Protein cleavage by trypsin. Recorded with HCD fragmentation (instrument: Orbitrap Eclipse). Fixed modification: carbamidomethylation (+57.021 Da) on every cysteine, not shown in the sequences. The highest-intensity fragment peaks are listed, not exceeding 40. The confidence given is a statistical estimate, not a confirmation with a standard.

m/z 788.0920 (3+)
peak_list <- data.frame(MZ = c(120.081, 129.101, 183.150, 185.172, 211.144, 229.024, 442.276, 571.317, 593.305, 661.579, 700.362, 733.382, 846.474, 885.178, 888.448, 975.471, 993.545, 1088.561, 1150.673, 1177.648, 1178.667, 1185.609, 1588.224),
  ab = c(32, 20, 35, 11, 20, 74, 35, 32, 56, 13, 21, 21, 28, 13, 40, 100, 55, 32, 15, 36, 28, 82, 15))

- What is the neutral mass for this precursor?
  Multiplying (m/z − 1.00728) by 3 gives a neutral mass of 2361.254 Da.

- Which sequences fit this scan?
  AKYEQLLFLAPLSTSEEPLGR
Confidence in the match: 99%
Close rivals: nothing close

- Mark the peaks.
  imm F	120.081
int. PL-CO	183.150
int. PL	211.144
y4	442.276
y5	571.317
y11(2+)	593.305
y6	700.362
b6	733.382
b7	846.474
y8	888.448
y9	975.471
b8	993.545
y10	1088.561
b10	1177.648
y11	1185.609